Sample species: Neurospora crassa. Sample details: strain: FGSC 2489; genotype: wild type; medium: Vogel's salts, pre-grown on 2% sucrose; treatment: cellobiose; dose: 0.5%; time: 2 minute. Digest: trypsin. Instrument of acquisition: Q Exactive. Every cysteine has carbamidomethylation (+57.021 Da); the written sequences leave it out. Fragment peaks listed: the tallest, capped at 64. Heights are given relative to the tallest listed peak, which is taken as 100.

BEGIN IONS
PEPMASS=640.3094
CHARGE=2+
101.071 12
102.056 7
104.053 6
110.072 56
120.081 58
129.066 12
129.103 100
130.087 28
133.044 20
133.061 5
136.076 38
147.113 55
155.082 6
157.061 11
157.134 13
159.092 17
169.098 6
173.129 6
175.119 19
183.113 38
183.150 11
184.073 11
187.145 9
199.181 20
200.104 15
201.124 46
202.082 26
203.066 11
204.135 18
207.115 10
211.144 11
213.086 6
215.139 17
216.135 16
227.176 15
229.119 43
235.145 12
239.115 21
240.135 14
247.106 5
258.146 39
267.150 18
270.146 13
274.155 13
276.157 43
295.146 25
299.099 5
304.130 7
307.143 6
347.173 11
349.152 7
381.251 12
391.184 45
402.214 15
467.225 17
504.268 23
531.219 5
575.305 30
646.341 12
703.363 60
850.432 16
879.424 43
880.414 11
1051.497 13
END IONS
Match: LDSNFGAAIDEK [99%]
Elemental formula: C55H86N14O21; Precursor mass error: -3.9 ppm; Intensity explained: 48%; Backbone bonds with an ion: 9 of 11; Neutral mass: 1278.604 Da; Residues the ladder does not order: L1-D2, S3-N4
Annotation: 102.056 = Imm-E, 120.081 = Imm-F, 129.103 = y1-H2O, 130.087 = y1-NH3, 147.113 = y1, 200.104 = int GAA, 201.124 = a2, 229.119 = b2, 258.146 = y2-H2O, 276.157 = y2, 347.173 = int FGAA, 349.152 = int SNF, 391.184 = y3, 504.268 = y4, 575.305 = y5, 646.341 = y6, 703.363 = y7, 850.432 = y8